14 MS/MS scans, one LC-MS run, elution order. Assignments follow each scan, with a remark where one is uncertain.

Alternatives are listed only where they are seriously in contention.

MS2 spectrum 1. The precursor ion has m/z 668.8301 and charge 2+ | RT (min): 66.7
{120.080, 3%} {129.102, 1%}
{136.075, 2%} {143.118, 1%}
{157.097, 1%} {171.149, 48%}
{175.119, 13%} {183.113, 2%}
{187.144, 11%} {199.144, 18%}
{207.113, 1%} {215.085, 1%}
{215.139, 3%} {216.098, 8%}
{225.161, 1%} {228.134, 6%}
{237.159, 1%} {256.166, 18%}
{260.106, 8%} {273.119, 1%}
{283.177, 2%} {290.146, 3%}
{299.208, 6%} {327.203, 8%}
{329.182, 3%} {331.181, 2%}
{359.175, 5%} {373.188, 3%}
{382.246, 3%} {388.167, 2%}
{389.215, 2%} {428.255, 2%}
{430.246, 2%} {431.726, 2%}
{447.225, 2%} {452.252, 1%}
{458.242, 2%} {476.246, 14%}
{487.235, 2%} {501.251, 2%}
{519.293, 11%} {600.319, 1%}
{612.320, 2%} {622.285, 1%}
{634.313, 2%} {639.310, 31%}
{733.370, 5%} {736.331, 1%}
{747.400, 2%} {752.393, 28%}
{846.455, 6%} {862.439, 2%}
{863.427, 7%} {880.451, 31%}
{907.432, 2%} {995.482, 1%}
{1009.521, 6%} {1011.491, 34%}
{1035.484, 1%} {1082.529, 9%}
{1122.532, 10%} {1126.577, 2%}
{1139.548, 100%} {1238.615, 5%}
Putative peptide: TLSGAC(+57.02)LDPGAFK
Estimated confidence: favoured, 80%
Lower-ranked matches: anything else - outside chance, 20%
Identified fragments:
{120.080, 3%}(imm. F) {129.102, 1%}(y1-18)
{136.075, 2%}(?) {143.118, 1%}(?)
{157.097, 1%}(?) {171.149, 48%}(?)
{175.119, 13%}(?) {183.113, 2%}(?)
{187.144, 11%}(a2) {199.144, 18%}(?)
{207.113, 1%}(?) {215.085, 1%}(?)
{215.139, 3%}(b2) {216.098, 8%}(?)
{225.161, 1%}(?) {228.134, 6%}(?)
{237.159, 1%}(?) {256.166, 18%}(?)
{260.106, 8%}(?) {273.119, 1%}(?)
{283.177, 2%}(?) {290.146, 3%}(?)
{299.208, 6%}(?) {327.203, 8%}(?)
{329.182, 3%}(?) {331.181, 2%}(?)
{359.175, 5%}(?) {373.188, 3%}(?)
{382.246, 3%}(?) {388.167, 2%}(?)
{389.215, 2%}(?) {428.255, 2%}(?)
{430.246, 2%}(?) {431.726, 2%}(?)
{447.225, 2%}(?) {452.252, 1%}(?)
{458.242, 2%}(?) {476.246, 14%}(?)
{487.235, 2%}(?) {501.251, 2%}(?)
{519.293, 11%}(y5) {600.319, 1%}(?)
{612.320, 2%}(?) {622.285, 1%}(?)
{634.313, 2%}(y6) {639.310, 31%}(?)
{733.370, 5%}(?) {736.331, 1%}(?)
{747.400, 2%}(y7) {752.393, 28%}(?)
{846.455, 6%}(?) {862.439, 2%}(?)
{863.427, 7%}(?) {880.451, 31%}(?)
{907.432, 2%}(y8) {995.482, 1%}(?)
{1009.521, 6%}(?) {1011.491, 34%}(?)
{1035.484, 1%}(y10) {1082.529, 9%}(?)
{1122.532, 10%}(y11) {1126.577, 2%}(?)
{1139.548, 100%}(?) {1238.615, 5%}(?)

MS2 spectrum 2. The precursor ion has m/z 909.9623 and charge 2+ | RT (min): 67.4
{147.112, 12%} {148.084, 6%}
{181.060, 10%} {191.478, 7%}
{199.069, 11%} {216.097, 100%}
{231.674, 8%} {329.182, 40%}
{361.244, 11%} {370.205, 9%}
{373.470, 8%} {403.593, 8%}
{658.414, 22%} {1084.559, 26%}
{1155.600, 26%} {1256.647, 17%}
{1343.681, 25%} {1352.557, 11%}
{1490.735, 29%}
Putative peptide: SQIFSTASD(-18.01)NQPTVTIK
Estimated confidence: uncertain, 50%
Lower-ranked matches: SQIFSTAS(-18.01)DNQPTVTIK - outside chance, 35%
The site of the modification is ambiguous.
Identified fragments (best match):
{147.112, 12%}(y1) {148.084, 6%}(?)
{181.060, 10%}(?) {191.478, 7%}(?)
{199.069, 11%}(b2-17) {216.097, 100%}(b2)
{231.674, 8%}(?) {329.182, 40%}(b3)
{361.244, 11%}(y3) {370.205, 9%}(?)
{373.470, 8%}(?) {403.593, 8%}(?)
{658.414, 22%}(y6) {1084.559, 26%}(y10)
{1155.600, 26%}(y11) {1256.647, 17%}(y12)
{1343.681, 25%}(y13) {1352.557, 11%}(?)
{1490.735, 29%}(y14)

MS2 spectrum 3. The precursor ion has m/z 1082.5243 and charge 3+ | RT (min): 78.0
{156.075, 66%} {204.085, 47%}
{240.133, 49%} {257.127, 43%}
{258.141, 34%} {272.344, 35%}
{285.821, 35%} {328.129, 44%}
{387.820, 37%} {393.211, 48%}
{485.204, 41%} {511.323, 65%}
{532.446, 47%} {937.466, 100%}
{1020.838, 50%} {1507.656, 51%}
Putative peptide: LGSYKPVNSVPFEDGHTDNHLPLLENNTH via the M+1 peak
Estimated confidence: uncertain, 60%
Lower-ranked matches: anything else - uncertain, 40%
Identified fragments:
{156.075, 66%}(y1) {204.085, 47%}(?)
{240.133, 49%}(b3-18) {257.127, 43%}(y2)
{258.141, 34%}(b3) {272.344, 35%}(?)
{285.821, 35%}(?) {328.129, 44%}(?)
{387.820, 37%}(?) {393.211, 48%}(?)
{485.204, 41%}(y4) {511.323, 65%}(?)
{532.446, 47%}(?) {937.466, 100%}(y8)
{1020.838, 50%}(?) {1507.656, 51%}(?)

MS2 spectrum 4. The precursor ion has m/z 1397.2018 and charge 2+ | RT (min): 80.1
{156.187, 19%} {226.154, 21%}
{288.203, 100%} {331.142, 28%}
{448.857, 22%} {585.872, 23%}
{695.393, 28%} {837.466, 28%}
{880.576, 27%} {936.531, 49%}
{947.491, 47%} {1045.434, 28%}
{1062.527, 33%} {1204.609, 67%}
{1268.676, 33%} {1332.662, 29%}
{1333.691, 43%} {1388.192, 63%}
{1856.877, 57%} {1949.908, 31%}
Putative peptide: C(+57.02)PKPVIAAVHGGC(+57.02)IGGGVDLVTAC(+57.02)DIR via the M+1 peak
Estimated confidence: probable, 90%
PTMs: carbamidomethylation on C1, carbamidomethylation on C13 and carbamidomethylation on C24 | Molecular formula: C118H198N36O36S3 | Matched intensity: 62%
Identified fragments:
{156.187, 19%}(?) {226.154, 21%}(internal-PK)
{288.203, 100%}(y2) {331.142, 28%}(internal-GC(+57.02)I)
{448.857, 22%}(?) {585.872, 23%}(?)
{695.393, 28%}(b6) {837.466, 28%}(b8)
{880.576, 27%}(?) {936.531, 49%}(b9)
{947.491, 47%}(y8) {1045.434, 28%}(?)
{1062.527, 33%}(y9) {1204.609, 67%}(?)
{1268.676, 33%}(?) {1332.662, 29%}(y13)
{1333.691, 43%}(?) {1388.192, 63%}(precursor-17^2+)
{1856.877, 57%}(y18) {1949.908, 31%}(?)

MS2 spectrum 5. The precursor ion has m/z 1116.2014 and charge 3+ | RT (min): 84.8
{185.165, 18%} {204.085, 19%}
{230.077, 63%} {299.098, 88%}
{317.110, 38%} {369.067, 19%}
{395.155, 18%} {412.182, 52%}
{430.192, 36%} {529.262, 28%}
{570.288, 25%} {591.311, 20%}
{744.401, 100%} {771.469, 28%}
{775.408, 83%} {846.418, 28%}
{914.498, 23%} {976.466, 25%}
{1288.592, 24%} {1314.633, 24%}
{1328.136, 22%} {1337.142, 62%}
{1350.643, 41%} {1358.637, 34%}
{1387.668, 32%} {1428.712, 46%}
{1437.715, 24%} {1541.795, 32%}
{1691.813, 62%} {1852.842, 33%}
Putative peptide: NDSLVTPSPQ(+0.98)QARVC(+57.02)PPHMLPEDGANLSSAR via the M+1 peak
Estimated confidence: uncertain, 45%
Lower-ranked matches: NDSLVTPSPQQ(+0.98)ARVC(+57.02)PPHMLPEDGANLSSAR via the M+1 peak - uncertain, 45%
Identified fragments (best match):
{185.165, 18%}(?) {204.085, 19%}(?)
{230.077, 63%}(b2) {299.098, 88%}(b3-18)
{317.110, 38%}(b3) {369.067, 19%}(?)
{395.155, 18%}(?) {412.182, 52%}(b4-18)
{430.192, 36%}(b4) {529.262, 28%}(b5)
{570.288, 25%}(?) {591.311, 20%}(?)
{744.401, 100%}(?) {771.469, 28%}(?)
{775.408, 83%}(y8) {846.418, 28%}(y16^2+)
{914.498, 23%}(?) {976.466, 25%}(?)
{1288.592, 24%}(?) {1314.633, 24%}(b24^2+)
{1328.136, 22%}(?) {1337.142, 62%}(?)
{1350.643, 41%}(?) {1358.637, 34%}(y25^2+)
{1387.668, 32%}(?) {1428.712, 46%}(?)
{1437.715, 24%}(?) {1541.795, 32%}(?)
{1691.813, 62%}(y16) {1852.842, 33%}(?)

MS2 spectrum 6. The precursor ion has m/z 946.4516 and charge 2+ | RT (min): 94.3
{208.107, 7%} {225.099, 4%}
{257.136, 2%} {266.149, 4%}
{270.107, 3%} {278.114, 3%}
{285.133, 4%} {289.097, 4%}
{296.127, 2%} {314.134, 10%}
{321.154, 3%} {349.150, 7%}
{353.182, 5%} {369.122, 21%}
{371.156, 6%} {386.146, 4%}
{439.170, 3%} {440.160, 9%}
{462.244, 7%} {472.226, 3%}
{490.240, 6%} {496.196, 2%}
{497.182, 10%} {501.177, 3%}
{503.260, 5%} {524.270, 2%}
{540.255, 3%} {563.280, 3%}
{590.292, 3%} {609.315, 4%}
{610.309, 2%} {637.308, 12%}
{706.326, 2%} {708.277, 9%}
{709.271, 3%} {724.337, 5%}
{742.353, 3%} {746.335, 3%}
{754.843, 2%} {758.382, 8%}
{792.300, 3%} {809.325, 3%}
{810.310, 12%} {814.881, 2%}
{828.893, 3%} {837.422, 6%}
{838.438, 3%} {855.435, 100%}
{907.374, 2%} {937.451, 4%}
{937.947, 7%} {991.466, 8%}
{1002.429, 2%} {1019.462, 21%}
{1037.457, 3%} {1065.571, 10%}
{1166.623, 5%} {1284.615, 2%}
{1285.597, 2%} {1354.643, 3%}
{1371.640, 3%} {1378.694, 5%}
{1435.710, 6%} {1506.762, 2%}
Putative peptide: QPC(+57.02)AGPDTPIPPASHFSL
Estimated confidence: secure, 99%
PTMs: carbamidomethylation on C3 | Molecular formula: C84H126N22O26S | Matched intensity: 82% | Termini: one end was not made by the enzyme
Identified fragments:
{208.107, 7%}(b2-18) {225.099, 4%}(internal-SH)
{257.136, 2%}(?) {266.149, 4%}(internal-PPA)
{270.107, 3%}(internal-GPD) {278.114, 3%}(?)
{285.133, 4%}(internal-HF) {289.097, 4%}(internal-C(+57.02)AG)
{296.127, 2%}(?) {314.134, 10%}(internal-PDT)
{321.154, 3%}(?) {349.150, 7%}(?)
{353.182, 5%}(internal-PPAS) {369.122, 21%}(b3-17)
{371.156, 6%}(internal-GPDT) {386.146, 4%}(b3)
{439.170, 3%}(b4-18) {440.160, 9%}(b4-17)
{462.244, 7%}(?) {472.226, 3%}(?)
{490.240, 6%}(internal-PPASH) {496.196, 2%}(b5-18)
{497.182, 10%}(b5-17) {501.177, 3%}(?)
{503.260, 5%}(y4) {524.270, 2%}(internal-PDTPI)
{540.255, 3%}(internal-PASHF) {563.280, 3%}(?)
{590.292, 3%}(y5) {609.315, 4%}(?)
{610.309, 2%}(?) {637.308, 12%}(internal-PPASHF)
{706.326, 2%}(?) {708.277, 9%}(b7-18)
{709.271, 3%}(b7-17) {724.337, 5%}(?)
{742.353, 3%}(?) {746.335, 3%}(?)
{754.843, 2%}(b15-18^2+) {758.382, 8%}(y7)
{792.300, 3%}(?) {809.325, 3%}(b8-18)
{810.310, 12%}(b8-17) {814.881, 2%}(?)
{828.893, 3%}(?) {837.422, 6%}(y8-18)
{838.438, 3%}(?) {855.435, 100%}(y8)
{907.374, 2%}(b9-17) {937.451, 4%}(precursor-18^2+)
{937.947, 7%}(precursor-17^2+) {991.466, 8%}(?)
{1002.429, 2%}(?) {1019.462, 21%}(b10-18)
{1037.457, 3%}(b10) {1065.571, 10%}(y10)
{1166.623, 5%}(y11) {1284.615, 2%}(b13-18)
{1285.597, 2%}(b13-17) {1354.643, 3%}(?)
{1371.640, 3%}(b14-18) {1378.694, 5%}(y13)
{1435.710, 6%}(y14) {1506.762, 2%}(y15)

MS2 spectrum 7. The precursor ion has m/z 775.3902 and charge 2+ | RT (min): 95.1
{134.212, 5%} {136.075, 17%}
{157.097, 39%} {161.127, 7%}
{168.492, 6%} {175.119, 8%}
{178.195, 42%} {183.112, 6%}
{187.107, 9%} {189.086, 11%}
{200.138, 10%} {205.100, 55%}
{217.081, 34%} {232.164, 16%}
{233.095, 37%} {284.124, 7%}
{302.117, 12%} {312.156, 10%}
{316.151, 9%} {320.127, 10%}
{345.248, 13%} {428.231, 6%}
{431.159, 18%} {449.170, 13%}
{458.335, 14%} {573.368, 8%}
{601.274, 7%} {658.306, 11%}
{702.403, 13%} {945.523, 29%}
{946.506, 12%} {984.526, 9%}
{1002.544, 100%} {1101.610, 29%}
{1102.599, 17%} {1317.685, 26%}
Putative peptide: none found

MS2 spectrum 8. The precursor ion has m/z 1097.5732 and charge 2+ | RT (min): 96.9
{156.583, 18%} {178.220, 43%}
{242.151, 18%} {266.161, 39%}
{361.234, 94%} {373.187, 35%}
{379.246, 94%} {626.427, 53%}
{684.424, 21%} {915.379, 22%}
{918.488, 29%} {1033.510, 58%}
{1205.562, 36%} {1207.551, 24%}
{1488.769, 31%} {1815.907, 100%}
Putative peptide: HKIPVMALVGN(+0.98)DAGWTQISR
Estimated confidence: probable, 90%
PTMs: deamidation on N11 | Molecular formula: C97H156N28O28S | Matched intensity: 70%
Identified fragments:
{156.583, 18%}(?) {178.220, 43%}(?)
{242.151, 18%}(internal-QI) {266.161, 39%}(b2)
{361.234, 94%}(b3-18) {373.187, 35%}(?)
{379.246, 94%}(b3) {626.427, 53%}(?)
{684.424, 21%}(?) {915.379, 22%}(?)
{918.488, 29%}(y8) {1033.510, 58%}(y9)
{1205.562, 36%}(y11) {1207.551, 24%}(?)
{1488.769, 31%}(y14) {1815.907, 100%}(y17)

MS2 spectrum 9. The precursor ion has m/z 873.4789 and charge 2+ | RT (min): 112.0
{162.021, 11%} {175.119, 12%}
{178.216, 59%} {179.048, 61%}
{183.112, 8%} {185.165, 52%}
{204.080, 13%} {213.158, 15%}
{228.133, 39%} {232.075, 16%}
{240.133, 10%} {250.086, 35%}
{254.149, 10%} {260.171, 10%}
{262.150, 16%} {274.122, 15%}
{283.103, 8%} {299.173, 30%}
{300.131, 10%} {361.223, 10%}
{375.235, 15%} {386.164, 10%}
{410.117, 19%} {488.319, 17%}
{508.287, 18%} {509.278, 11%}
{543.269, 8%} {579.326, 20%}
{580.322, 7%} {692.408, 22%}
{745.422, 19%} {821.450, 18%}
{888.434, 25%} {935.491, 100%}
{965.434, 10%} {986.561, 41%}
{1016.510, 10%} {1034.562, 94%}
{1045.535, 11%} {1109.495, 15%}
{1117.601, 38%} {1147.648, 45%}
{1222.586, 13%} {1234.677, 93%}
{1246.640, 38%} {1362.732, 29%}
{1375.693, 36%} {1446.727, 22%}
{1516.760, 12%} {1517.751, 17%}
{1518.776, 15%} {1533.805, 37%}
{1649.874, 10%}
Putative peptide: VIGNQSLVNELAFTAR(+14.02)
Estimated confidence: favoured, 70%
Lower-ranked matches: anything else - outside chance, 30%
Identified fragments:
{162.021, 11%}(?) {175.119, 12%}(?)
{178.216, 59%}(?) {179.048, 61%}(?)
{183.112, 8%}(?) {185.165, 52%}(a2)
{204.080, 13%}(?) {213.158, 15%}(b2)
{228.133, 39%}(?) {232.075, 16%}(?)
{240.133, 10%}(?) {250.086, 35%}(?)
{254.149, 10%}(?) {260.171, 10%}(y2)
{262.150, 16%}(?) {274.122, 15%}(?)
{283.103, 8%}(?) {299.173, 30%}(?)
{300.131, 10%}(internal-GNQ) {361.223, 10%}(y3)
{375.235, 15%}(?) {386.164, 10%}(?)
{410.117, 19%}(?) {488.319, 17%}(?)
{508.287, 18%}(y4) {509.278, 11%}(y9-17^2+)
{543.269, 8%}(?) {579.326, 20%}(y5)
{580.322, 7%}(?) {692.408, 22%}(y6)
{745.422, 19%}(?) {821.450, 18%}(y7)
{888.434, 25%}(?) {935.491, 100%}(y8)
{965.434, 10%}(?) {986.561, 41%}(?)
{1016.510, 10%}(?) {1034.562, 94%}(y9)
{1045.535, 11%}(?) {1109.495, 15%}(?)
{1117.601, 38%}(?) {1147.648, 45%}(y10)
{1222.586, 13%}(?) {1234.677, 93%}(y11)
{1246.640, 38%}(?) {1362.732, 29%}(y12)
{1375.693, 36%}(?) {1446.727, 22%}(?)
{1516.760, 12%}(y14-17) {1517.751, 17%}(y14-17 isotope)
{1518.776, 15%}(?) {1533.805, 37%}(y14)
{1649.874, 10%}(?)

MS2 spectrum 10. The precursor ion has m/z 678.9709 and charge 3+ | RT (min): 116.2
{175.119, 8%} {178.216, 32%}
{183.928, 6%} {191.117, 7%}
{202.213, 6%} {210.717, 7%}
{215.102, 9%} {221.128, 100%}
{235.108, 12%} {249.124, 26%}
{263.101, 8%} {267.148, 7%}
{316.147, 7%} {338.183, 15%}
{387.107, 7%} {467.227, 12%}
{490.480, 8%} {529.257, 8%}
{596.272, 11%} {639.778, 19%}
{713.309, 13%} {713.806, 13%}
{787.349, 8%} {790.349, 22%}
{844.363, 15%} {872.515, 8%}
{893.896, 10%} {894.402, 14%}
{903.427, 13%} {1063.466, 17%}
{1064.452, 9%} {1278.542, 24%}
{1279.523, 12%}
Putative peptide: TFVDFFSQC(+57.02)LH(+57.02)EEYR
Estimated confidence: favoured, 75%
Lower-ranked matches: anything else - outside chance, 25%
Identified fragments:
{175.119, 8%}(y1) {178.216, 32%}(?)
{183.928, 6%}(?) {191.117, 7%}(?)
{202.213, 6%}(?) {210.717, 7%}(?)
{215.102, 9%}(internal-VD) {221.128, 100%}(a2)
{235.108, 12%}(internal-FS) {249.124, 26%}(b2)
{263.101, 8%}(internal-DF) {267.148, 7%}(?)
{316.147, 7%}(?) {338.183, 15%}(y2)
{387.107, 7%}(?) {467.227, 12%}(y3)
{490.480, 8%}(?) {529.257, 8%}(?)
{596.272, 11%}(y4) {639.778, 19%}(y9^2+)
{713.309, 13%}(y10^2+) {713.806, 13%}(y10^2+ isotope)
{787.349, 8%}(?) {790.349, 22%}(y5)
{844.363, 15%}(y12^2+) {872.515, 8%}(?)
{893.896, 10%}(y13^2+) {894.402, 14%}(y13^2+ isotope)
{903.427, 13%}(y6) {1063.466, 17%}(y7)
{1064.452, 9%}(?) {1278.542, 24%}(y9)
{1279.523, 12%}(?)

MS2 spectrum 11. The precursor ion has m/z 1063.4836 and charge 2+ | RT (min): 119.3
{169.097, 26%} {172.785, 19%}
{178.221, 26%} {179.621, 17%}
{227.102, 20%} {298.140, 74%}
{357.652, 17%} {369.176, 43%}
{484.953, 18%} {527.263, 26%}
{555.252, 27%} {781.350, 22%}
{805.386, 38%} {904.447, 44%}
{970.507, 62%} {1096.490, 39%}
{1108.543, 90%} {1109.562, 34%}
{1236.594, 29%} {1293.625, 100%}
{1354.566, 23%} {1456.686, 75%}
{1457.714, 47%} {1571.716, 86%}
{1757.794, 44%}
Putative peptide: APEAWDYGQGFVNE(+14.02)EMIR
Estimated confidence: outside chance, 35%
Lower-ranked matches: APEAWDYGQGFVNEE(+14.02)MIR - outside chance, 35%; APEAWDYGQGFVNEEMIR(+14.02) - outside chance, 10%; anything else - outside chance, 20%
The site of the modification is ambiguous.
Identified fragments (best match):
{169.097, 26%}(b2) {172.785, 19%}(?)
{178.221, 26%}(?) {179.621, 17%}(?)
{227.102, 20%}(internal-PE) {298.140, 74%}(b3)
{357.652, 17%}(?) {369.176, 43%}(b4)
{484.953, 18%}(?) {527.263, 26%}(a5)
{555.252, 27%}(b5) {781.350, 22%}(?)
{805.386, 38%}(y6) {904.447, 44%}(y7)
{970.507, 62%}(?) {1096.490, 39%}(?)
{1108.543, 90%}(y9) {1109.562, 34%}(?)
{1236.594, 29%}(y10) {1293.625, 100%}(y11)
{1354.566, 23%}(?) {1456.686, 75%}(y12)
{1457.714, 47%}(?) {1571.716, 86%}(y13)
{1757.794, 44%}(y14)

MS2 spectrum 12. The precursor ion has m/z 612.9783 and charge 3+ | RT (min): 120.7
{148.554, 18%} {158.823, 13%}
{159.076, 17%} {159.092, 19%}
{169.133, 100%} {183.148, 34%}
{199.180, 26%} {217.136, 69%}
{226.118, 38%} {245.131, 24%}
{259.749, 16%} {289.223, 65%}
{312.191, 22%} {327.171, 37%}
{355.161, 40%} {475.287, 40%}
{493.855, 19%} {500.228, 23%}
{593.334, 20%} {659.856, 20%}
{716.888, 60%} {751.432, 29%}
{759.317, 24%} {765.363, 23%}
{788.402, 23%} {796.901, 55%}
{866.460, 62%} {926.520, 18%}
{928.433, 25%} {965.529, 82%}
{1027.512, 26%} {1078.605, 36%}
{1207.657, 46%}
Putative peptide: LMC(+57.02)PQEIVDYIADK(+14.02)K
Estimated confidence: favoured, 75%
Lower-ranked matches: LMC(+57.02)PQEIVDYIAD(+14.02)KK - outside chance, 5%; LMC(+57.02)PQEIVDYIADKK(+14.02) - outside chance, 5%
The site of the modification is ambiguous.
Identified fragments (best match):
{148.554, 18%}(?) {158.823, 13%}(?)
{159.076, 17%}(?) {159.092, 19%}(?)
{169.133, 100%}(?) {183.148, 34%}(?)
{199.180, 26%}(?) {217.136, 69%}(a2)
{226.118, 38%}(internal-PQ) {245.131, 24%}(b2)
{259.749, 16%}(?) {289.223, 65%}(y2)
{312.191, 22%}(?) {327.171, 37%}(?)
{355.161, 40%}(internal-PQE) {475.287, 40%}(y4)
{493.855, 19%}(?) {500.228, 23%}(?)
{593.334, 20%}(?) {659.856, 20%}(?)
{716.888, 60%}(y12^2+) {751.432, 29%}(y6)
{759.317, 24%}(b6) {765.363, 23%}(?)
{788.402, 23%}(?) {796.901, 55%}(y13^2+)
{866.460, 62%}(y7) {926.520, 18%}(?)
{928.433, 25%}(?) {965.529, 82%}(y8)
{1027.512, 26%}(?) {1078.605, 36%}(y9)
{1207.657, 46%}(y10)

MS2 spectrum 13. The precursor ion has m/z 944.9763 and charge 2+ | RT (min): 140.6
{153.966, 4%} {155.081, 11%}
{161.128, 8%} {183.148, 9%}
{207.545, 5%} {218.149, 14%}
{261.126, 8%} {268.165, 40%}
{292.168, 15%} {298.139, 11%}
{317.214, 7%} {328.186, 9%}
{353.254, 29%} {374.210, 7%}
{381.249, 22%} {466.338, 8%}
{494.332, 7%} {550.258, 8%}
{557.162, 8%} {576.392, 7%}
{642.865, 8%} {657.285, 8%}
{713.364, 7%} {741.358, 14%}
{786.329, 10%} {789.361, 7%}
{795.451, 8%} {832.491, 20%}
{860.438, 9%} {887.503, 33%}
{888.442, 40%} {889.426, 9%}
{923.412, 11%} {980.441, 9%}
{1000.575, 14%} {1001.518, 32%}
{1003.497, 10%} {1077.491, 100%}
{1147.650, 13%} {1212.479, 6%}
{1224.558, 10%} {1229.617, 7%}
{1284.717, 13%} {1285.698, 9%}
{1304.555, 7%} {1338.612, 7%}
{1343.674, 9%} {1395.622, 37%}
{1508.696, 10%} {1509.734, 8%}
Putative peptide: not identified

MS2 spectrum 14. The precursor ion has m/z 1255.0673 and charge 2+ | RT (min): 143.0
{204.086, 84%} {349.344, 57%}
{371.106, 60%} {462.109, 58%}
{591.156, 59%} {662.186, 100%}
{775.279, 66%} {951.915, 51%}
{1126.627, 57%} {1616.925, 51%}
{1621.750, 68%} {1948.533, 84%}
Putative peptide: C(+39.99)SC(+57.02)AEALLSGFEVIDGSQVSSGPR
Estimated confidence: uncertain, 40%
Lower-ranked matches: anything else - uncertain, 60%
Identified fragments:
{204.086, 84%}(?) {349.344, 57%}(?)
{371.106, 60%}(?) {462.109, 58%}(b4)
{591.156, 59%}(b5) {662.186, 100%}(b6)
{775.279, 66%}(b7) {951.915, 51%}(?)
{1126.627, 57%}(?) {1616.925, 51%}(?)
{1621.750, 68%}(y16) {1948.533, 84%}(?)

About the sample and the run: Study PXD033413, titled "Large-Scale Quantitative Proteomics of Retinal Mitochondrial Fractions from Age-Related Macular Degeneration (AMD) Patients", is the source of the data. Origin (species): Homo sapiens. Conditions of this sample: material: retinal pigment epithelium, organelle-enriched fraction; clinical group: early AMD (Minnesota Grading System stage 2). Protein cleavage by trypsin. Recorded on Orbitrap Fusion Lumos.